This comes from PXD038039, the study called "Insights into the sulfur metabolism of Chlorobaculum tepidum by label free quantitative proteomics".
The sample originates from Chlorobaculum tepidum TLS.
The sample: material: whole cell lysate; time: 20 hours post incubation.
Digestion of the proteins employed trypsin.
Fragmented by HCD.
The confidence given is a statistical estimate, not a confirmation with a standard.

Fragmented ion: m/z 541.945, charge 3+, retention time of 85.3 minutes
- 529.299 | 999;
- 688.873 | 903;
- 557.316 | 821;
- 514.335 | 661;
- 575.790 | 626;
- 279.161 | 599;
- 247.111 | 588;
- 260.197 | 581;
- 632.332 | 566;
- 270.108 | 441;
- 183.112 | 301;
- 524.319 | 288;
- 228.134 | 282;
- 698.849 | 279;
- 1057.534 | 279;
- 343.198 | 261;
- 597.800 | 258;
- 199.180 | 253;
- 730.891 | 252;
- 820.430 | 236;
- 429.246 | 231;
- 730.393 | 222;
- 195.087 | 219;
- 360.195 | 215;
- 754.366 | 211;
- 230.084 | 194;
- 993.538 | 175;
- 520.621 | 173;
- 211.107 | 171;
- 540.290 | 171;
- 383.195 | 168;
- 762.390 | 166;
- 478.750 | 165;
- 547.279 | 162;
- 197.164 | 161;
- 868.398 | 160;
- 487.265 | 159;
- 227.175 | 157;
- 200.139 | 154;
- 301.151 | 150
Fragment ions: 260.197 -> y2, 529.299 -> y5, 1057.534 -> y10, 597.800 -> y11^2+, 698.849 -> y13^2+, 228.134 -> b2, 868.398 -> b8, 993.538 -> y10-CH4SO, 754.366 -> y14-NH3^2+, 211.107 -> b2-NH3, 200.139 -> a2, 270.108 -> internal-PGD, 383.195 -> internal-IPGD
Proposed peptide: VQTTHGPM[Oxidation]NIPGDLK, strong
Intensity explained: 32% | Bonds covered: 6 of 14 | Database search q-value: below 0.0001 | Precursor neutral mass: 1622.813 Da